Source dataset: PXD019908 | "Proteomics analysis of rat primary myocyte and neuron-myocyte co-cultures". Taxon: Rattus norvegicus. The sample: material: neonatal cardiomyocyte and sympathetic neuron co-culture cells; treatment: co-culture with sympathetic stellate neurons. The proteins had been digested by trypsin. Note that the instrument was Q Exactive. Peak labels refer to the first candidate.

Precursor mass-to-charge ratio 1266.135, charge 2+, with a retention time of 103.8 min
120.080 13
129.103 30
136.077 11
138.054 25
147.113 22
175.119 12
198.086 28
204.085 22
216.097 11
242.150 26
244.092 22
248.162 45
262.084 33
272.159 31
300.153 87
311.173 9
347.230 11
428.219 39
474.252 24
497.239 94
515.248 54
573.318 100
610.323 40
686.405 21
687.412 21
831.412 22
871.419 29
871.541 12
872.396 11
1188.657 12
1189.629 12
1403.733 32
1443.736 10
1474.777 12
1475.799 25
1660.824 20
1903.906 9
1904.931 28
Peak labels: [(147.113, "y1+"), (248.162, "y2+"), (347.230, "y3+"), (573.318, "y5+"), (686.405, "y6+"), (871.541, "y8+"), (1188.657, "y11+"), (1403.733, "y13+"), (1474.777, "y14+"), (1660.824, "y15+"), (1903.906, "y17+"), (300.153, "b3+"), (428.219, "b4+"), (515.248, "b5+"), (871.419, "b8+"), (129.103, "y1-H2O+"), (497.239, "b5-H2O+"), (610.323, "b6-H2O+"), (272.159, "a3+"), (198.086, "internal-QS-H2O"), (216.097, "internal-QS"), (242.150, "internal-LQ"), (244.092, "internal-NE")]
Shortlist:
* (+27.99)-SALQSINEWASQTTDGKLPEVTK	strong
Mods: formylation on the N-terminus | Theoretical neutral mass: 2530.2551 Da | Share of listed intensity explained: 74% | Bond coverage: 14 of 22 | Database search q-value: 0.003 | Species: Rattus norvegicus | Residues the ladder does not order: S1-L3, N7-E8, S11-Q12, T13-D15, G16-K17, P19-E20